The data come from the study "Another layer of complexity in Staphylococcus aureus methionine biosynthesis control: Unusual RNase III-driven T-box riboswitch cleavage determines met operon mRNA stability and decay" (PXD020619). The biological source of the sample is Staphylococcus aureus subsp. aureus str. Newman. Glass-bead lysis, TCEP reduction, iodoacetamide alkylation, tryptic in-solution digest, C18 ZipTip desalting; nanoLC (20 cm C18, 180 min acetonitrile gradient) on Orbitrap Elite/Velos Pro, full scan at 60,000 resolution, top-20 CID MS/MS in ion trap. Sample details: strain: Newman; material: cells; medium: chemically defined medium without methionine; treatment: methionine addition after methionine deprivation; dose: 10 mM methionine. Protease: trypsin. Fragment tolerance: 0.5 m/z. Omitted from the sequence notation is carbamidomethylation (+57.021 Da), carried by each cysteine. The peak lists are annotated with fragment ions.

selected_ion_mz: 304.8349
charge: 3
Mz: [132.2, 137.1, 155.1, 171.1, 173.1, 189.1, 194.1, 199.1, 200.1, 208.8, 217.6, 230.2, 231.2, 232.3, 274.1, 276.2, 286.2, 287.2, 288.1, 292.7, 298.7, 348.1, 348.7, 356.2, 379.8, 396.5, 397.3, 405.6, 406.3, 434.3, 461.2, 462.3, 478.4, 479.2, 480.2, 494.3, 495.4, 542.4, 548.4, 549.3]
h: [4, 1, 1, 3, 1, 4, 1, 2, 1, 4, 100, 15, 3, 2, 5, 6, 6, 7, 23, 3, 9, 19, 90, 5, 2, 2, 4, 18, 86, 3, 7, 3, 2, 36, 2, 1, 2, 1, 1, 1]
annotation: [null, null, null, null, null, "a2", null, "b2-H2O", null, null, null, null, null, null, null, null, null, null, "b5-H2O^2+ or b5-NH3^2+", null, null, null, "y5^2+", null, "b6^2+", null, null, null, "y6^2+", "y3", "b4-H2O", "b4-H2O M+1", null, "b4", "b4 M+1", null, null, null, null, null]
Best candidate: TDFDLR[Label:13C(6)15N(4)]K[Label:13C(6)15N(2)] [0.99]
Modifications: a heavy SILAC label on R6 and a heavy SILAC label on K7 | Elemental formula: C27[13C]12H63N5[15N]6O13 | Calculated monoisotopic mass: 911.4831 Da | Bond coverage: 4 of 6 | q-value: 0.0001 | Protein: Glycine--tRNA ligase (glyQS, A6QHA8) | Organism: Staphylococcus aureus | Observed mass: 911.483 Da | Stretches of unproven order: F3-D4, L5-R6